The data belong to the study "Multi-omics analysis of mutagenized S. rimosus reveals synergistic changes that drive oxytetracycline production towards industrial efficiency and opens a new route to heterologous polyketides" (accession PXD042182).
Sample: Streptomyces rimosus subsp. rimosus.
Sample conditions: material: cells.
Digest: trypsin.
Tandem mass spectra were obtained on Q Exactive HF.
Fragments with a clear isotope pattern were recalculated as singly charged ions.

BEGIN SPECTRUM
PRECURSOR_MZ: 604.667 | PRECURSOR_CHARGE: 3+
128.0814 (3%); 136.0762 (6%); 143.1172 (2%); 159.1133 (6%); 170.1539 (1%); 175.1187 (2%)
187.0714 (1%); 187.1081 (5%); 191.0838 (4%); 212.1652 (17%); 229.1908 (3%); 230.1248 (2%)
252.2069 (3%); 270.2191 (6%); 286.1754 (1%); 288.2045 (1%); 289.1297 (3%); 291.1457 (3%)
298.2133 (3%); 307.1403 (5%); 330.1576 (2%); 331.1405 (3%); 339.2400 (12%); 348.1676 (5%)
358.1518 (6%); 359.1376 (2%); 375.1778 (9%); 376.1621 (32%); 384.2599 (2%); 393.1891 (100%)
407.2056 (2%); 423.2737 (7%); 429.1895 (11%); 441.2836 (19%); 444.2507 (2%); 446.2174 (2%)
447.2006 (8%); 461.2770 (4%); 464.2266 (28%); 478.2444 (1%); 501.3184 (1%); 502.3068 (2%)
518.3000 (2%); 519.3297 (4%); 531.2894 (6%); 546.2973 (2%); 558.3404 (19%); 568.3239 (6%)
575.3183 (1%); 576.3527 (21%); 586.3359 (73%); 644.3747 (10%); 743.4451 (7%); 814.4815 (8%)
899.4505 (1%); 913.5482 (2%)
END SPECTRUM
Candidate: SVVAGLGEGEVAVLENLR, 90%
Formula: C78H134N22O27
Bonds covered: 9 of 17
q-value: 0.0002
Taxon: Streptomyces rimosus
Peaks accounted for: y5 644.37, y7 814.48, y6 743.45, a2 159.11, y4 531.29, b2 187.11, y1 175.12, y8 913.55, b10 899.45, b3 286.18, y2 288.20